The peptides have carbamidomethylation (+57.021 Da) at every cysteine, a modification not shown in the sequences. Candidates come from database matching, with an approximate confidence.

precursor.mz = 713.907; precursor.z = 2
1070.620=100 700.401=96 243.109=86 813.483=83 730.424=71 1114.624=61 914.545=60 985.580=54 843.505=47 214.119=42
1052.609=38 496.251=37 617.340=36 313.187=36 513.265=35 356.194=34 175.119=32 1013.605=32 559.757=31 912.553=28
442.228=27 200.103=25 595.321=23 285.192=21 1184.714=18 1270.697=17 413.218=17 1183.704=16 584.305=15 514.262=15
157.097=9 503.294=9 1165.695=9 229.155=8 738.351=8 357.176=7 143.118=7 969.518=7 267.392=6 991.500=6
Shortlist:
1. [Carbamyl]-LGVEAALINTNLR (prob. 99%)
Modified residues: carbamylation on the N-terminus
Theoretical neutral mass: 1425.7940 Da
Matched intensity: 44%
Bond coverage: 10 of 12
Protein's organism: Homo sapiens
Neutral mass: 1425.799 Da
Residues whose order the peaks leave open: T10-L12
Peak labels:
b1 157.097
y1 175.119
b2 214.119
a3 285.192
b3 313.187
internal GVEA 357.176
b4 442.228
y4 503.294
b5 513.265
b6 584.305
y5 617.340
y6 730.424
y7 843.505
y8 914.545
y9 985.580
y10 1114.624
y12 1270.697

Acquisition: This one is from Homo sapiens. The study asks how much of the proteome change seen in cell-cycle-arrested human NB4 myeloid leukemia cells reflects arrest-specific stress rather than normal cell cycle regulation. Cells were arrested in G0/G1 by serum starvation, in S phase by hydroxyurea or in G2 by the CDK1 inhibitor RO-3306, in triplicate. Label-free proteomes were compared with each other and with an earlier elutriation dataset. Proteolysis was carried out with trypsin. Ions fragmented via HCD.